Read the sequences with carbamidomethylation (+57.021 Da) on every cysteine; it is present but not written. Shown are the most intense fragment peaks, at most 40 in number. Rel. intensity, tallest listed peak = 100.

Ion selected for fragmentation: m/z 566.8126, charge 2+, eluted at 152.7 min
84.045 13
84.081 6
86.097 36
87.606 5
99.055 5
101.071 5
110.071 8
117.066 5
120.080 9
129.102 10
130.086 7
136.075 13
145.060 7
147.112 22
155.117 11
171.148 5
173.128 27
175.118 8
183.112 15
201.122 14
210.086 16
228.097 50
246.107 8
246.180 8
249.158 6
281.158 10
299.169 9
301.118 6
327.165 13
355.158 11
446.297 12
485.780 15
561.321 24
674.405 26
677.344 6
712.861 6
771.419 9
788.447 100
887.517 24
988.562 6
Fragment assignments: 147.11: y1 +K | 246.18: y2 +V | 446.30: y4 +SL | 561.32: y5 +D | 674.41: y6 +L | 788.45: y7 +N | 887.52: y8 +V | 988.56: y9 +T | 145.06: b2 +GS | 246.11: b3 +T | 129.10: y1-H2O | 130.09: y1-NH3 | 771.42: y7-NH3 | 485.78: y9-H2O++ | 228.10: b3-H2O | 327.17: b4-H2O | 117.07: a2 | 173.13: internal TV-CO | 183.11: internal TV-H2O | 201.12: internal TV | 84.08: imm K-NH3 | 86.10: imm L/I
Best hit: GSTVNLDSLVK
Reliability: 0.99
PTMs: none
Theoretical neutral mass: 1131.6136 Da
Mass error: -2.6 ppm
Intensity explained: 74%
Backbone bonds with an ion: 8 of 10
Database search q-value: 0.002
Measured neutral mass: 1131.611 Da
Order not fixed by the main ion series: G1-S2, S8-L9

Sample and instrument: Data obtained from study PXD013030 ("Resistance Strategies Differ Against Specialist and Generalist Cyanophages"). Experimental condition: organism: Synechococcus; treatment: cyanophage infection. Cleavage enzyme: trypsin. Setup: Q Exactive, HCD.